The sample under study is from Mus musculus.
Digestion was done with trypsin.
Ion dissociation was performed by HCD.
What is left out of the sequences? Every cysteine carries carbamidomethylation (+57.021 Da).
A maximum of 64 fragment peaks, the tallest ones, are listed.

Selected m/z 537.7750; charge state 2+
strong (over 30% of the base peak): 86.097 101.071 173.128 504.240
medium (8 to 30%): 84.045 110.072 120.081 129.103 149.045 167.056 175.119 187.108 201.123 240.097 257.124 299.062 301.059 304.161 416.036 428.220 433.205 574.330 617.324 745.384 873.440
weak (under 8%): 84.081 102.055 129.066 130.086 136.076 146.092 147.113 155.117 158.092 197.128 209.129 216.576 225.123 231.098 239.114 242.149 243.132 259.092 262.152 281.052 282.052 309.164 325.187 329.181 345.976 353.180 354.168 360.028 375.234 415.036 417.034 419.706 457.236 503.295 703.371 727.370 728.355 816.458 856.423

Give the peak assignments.
y1 +R 175.12
y2 +S 262.15
y3 +L 375.23
y4 +Q 503.30
y5 +A 574.33
y6 +E 703.37
y7 +L 816.46
b2 +EE 259.09
y1-NH3 158.09
b3-H2O 354.17
a1 102.06
a2 231.10
Imm-E-H2O 84.05
Imm-L/I 86.10
Imm-Q 101.07

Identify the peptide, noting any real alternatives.
EELEAQLSR [near certain, 99%]

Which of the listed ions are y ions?
y1, y2, y3, y4, y5, y6 and y7.